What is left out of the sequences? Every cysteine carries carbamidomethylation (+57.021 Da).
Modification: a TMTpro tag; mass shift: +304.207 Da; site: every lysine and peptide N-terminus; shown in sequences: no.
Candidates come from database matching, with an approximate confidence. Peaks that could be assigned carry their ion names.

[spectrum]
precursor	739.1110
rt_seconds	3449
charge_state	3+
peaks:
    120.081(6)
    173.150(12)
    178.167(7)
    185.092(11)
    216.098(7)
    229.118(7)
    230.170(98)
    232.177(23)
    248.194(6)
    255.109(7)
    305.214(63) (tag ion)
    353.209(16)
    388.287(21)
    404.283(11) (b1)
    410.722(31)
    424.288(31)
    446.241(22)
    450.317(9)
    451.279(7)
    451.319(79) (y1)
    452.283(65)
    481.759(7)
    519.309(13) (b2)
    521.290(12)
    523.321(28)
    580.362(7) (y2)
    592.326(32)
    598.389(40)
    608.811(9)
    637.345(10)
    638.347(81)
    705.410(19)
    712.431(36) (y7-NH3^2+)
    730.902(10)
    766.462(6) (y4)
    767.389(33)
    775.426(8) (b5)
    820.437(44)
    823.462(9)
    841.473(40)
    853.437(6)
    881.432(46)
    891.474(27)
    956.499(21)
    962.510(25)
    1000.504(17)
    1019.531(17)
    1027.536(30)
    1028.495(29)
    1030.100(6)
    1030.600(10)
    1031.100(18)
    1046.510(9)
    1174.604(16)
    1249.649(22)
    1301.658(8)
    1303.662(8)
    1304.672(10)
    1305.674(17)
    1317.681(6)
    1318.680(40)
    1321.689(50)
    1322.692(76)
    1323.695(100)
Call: VDAANIKESVEK (strong, 90%)
Mods: only the fixed ones; Monoisotopic mass: 2214.3041 Da; Error: +3.2 ppm; Intensity explained: 14%; Backbone bonds with an ion: 6 of 11; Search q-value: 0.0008

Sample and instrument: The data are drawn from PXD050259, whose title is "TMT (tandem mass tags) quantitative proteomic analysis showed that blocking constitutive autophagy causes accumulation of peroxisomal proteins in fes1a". organism=Arabidopsis thaliana. The study asks how autophagy contributes to acquired thermotolerance in Arabidopsis lacking the HSP70 co-chaperone FES1a. atg7 and atg7 fes1a seedlings were heat-acclimated, exposed to lethal heat stress and allowed to recover for 24 h, with unstressed seedlings as controls, in three biological replicates. Proteomes were compared by TMT quantitative proteomics. Conditions of this sample: material: seedlings; medium: MS solid medium. Protease for the digest: trypsin. Measured on Q Exactive HF (HCD).